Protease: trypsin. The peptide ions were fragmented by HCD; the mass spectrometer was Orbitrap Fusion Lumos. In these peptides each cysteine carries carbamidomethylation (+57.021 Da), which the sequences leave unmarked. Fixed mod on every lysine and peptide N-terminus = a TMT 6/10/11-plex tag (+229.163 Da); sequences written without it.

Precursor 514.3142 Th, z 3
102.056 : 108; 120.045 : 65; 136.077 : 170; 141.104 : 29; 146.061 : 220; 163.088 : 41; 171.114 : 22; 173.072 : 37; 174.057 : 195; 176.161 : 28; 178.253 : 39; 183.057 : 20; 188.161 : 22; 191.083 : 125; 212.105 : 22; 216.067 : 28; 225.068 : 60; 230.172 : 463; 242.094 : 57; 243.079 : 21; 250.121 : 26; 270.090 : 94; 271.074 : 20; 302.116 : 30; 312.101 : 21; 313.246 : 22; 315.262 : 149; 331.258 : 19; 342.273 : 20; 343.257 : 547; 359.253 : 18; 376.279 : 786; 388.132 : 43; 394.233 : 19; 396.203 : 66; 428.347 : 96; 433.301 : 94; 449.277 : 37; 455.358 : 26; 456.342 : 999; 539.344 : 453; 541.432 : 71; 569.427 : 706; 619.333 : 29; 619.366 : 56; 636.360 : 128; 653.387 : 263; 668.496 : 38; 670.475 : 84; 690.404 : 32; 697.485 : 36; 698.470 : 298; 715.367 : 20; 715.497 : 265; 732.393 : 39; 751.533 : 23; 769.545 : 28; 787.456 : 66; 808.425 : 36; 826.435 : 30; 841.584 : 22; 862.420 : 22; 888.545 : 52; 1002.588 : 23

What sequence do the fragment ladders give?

A neutral mass of 1539.921 Da follows from the precursor at m/z 514.3142 with charge 3+.

y series (read from the C-terminus; start 19.018, water plus a proton):
y1 376.279: +357.261 = K(+229.16)
y2 539.344: +163.065 = Y
y3 653.387: +114.043 = N
Final y -> MH+: 887.54 = a gap, left open

From a start of one proton (1.007), the b ions read from the N-terminal end:
b1 343.257: +342.250 = L/I with the terminal +229.16
b2 456.342: +113.085 = L/I
b3 569.427: +113.085 = L/I
b4 698.470: +129.043 = E
b5 888.545: +190.075 = W(+3.99)
b6 1002.588: +114.043 = N
From the end of the b ladder to the whole peptide (MH+, less water): 520.33 = a gap (could be K(+229.16) + Y, in either order)

The match is the peptide LLLEW(+3.99)NYK. Its calculated mass is 1539.907 Da. The ladders do not distinguish L from I.

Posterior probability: 0.90
Marked peaks:
102.056	immonium E
136.077	immonium Y
230.172	cleaved tag
315.262	a1
343.257	b1
359.253	y1-17
376.279	y1
428.347	a2
456.342	b2
539.344	y2
541.432	a3
569.427	b3
636.360	y3-17
653.387	y3
670.475	a4
698.470	b4
826.435	y4-17
888.545	b5
1002.588	b6